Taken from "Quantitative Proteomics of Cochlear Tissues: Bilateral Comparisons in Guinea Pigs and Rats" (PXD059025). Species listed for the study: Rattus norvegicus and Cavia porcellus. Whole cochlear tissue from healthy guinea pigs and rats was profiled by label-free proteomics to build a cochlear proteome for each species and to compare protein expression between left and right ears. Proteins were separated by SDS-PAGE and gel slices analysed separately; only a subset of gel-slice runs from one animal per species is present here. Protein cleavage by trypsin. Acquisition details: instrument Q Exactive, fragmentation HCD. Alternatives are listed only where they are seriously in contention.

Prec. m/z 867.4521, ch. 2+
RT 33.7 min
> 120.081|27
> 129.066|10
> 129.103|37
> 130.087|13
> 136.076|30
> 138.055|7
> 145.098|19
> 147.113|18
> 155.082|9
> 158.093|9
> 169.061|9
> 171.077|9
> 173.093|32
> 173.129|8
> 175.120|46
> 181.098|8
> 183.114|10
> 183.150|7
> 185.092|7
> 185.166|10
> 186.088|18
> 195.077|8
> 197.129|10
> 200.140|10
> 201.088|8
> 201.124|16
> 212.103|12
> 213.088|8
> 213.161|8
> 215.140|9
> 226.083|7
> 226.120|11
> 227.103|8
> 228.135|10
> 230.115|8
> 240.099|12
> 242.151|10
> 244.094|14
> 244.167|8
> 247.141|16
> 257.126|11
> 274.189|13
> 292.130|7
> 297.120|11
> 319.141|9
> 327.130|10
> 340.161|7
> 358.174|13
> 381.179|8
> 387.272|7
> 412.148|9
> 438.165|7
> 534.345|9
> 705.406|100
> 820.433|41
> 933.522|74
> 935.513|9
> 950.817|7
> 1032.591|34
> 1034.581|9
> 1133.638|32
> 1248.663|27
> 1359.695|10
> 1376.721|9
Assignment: TAGQQDTVLDGNFIVR, 99%
Modifications: none
Chemical formula: C74H120N22O26
Calculated mass: 1732.8744 Da
Error: +8.8 ppm
Share of listed intensity explained: 64%
Bond coverage: 13 of 15
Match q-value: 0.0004
Protein: Inter-alpha-trypsin inhibitor heavy chain 4 (ITIH4, H0UTK9)
Observed mass: 1732.890 Da
Residues whose order the peaks leave open: T1-A2, G11-N12
Peak annotations:
> 120.081|27 <imm F>
> 129.066|10 <internal AG>
> 129.103|37 <?>
> 130.087|13 <?>
> 136.076|30 <?>
> 138.055|7 <?>
> 145.098|19 <a2>
> 147.113|18 <?>
> 155.082|9 <b2-18>
> 158.093|9 <y1-17>
> 169.061|9 <?>
> 171.077|9 <?>
> 173.093|32 <b2>
> 173.129|8 <internal TV-28>
> 175.120|46 <y1>
> 181.098|8 <?>
> 183.114|10 <internal TV-18>
> 183.150|7 <?>
> 185.092|7 <?>
> 185.166|10 <internal VL-28>
> 186.088|18 <internal GQ>
> 195.077|8 <?>
> 197.129|10 <?>
> 200.140|10 <?>
> 201.088|8 <?>
> 201.124|16 <internal TV>
> 212.103|12 <b3-18>
> 213.088|8 <?>
> 213.161|8 <internal VL>
> 215.140|9 <?>
> 226.083|7 <?>
> 226.120|11 <?>
> 227.103|8 <?>
> 228.135|10 <?>
> 230.115|8 <b3>
> 240.099|12 <?>
> 242.151|10 <?>
> 244.094|14 <internal QD>
> 244.167|8 <?>
> 247.141|16 <?>
> 257.126|11 <internal QQ>
> 274.189|13 <y2>
> 292.130|7 <?>
> 297.120|11 <?>
> 319.141|9 <internal GNF>
> 327.130|10 <?>
> 340.161|7 <b4-18>
> 358.174|13 <b4>
> 381.179|8 <?>
> 387.272|7 <y3>
> 412.148|9 <?>
> 438.165|7 <?>
> 534.345|9 <y4>
> 705.406|100 <y6>
> 820.433|41 <y7>
> 933.522|74 <y8>
> 935.513|9 <?>
> 950.817|7 <?>
> 1032.591|34 <y9>
> 1034.581|9 <?>
> 1133.638|32 <y10>
> 1248.663|27 <y11>
> 1359.695|10 <y12-17>
> 1376.721|9 <y12>